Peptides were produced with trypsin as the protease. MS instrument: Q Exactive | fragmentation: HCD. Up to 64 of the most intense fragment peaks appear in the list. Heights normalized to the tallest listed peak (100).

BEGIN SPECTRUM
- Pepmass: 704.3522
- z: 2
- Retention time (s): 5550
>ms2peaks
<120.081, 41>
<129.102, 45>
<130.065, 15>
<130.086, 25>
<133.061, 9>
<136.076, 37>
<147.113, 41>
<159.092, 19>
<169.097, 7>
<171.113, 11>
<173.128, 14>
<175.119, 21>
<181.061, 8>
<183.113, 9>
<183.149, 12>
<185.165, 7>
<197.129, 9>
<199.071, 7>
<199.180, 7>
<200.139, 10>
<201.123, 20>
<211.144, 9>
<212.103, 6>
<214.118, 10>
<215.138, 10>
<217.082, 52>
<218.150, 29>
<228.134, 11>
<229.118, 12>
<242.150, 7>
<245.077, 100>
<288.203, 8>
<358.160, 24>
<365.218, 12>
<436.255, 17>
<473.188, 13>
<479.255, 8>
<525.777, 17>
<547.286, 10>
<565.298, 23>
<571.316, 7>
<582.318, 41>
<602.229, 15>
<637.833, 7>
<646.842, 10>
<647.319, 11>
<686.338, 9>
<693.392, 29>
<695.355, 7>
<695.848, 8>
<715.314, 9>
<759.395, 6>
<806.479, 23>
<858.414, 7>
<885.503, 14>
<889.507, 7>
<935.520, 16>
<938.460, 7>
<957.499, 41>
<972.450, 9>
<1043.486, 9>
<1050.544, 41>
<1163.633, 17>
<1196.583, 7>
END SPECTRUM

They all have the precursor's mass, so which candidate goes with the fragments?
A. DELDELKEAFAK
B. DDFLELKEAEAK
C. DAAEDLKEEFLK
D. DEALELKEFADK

Select A (DELDELKEAFAK). A count of matched b and y ions gives 20 for A, 3 for B, 2 for C and 5 for D.

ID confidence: secure
Labelled peaks: y1 (147.11), y2 (218.15), y3 (365.22), y4 (436.26), y5 (565.30), y6 (693.39), y7 (806.48), y8 (935.52), y9 (1050.54), y9 2+ (525.78), y10 (1163.63), y10 2+ (582.32), y11 2+ (646.84), b2 (245.08), b3 (358.16), b4 (473.19), b5 (602.23), b6 (715.31), b8 (972.45), b9 (1043.49), y1-H2O (129.10), y1-NH3 (130.09), y2-H2O (200.14), y2-NH3 (201.12), y5-H2O (547.29), y11-H2O 2+ (637.83), a2 (217.08), precursor-H2O 2+ (695.36), internal-LD (229.12), imm(F) (120.08)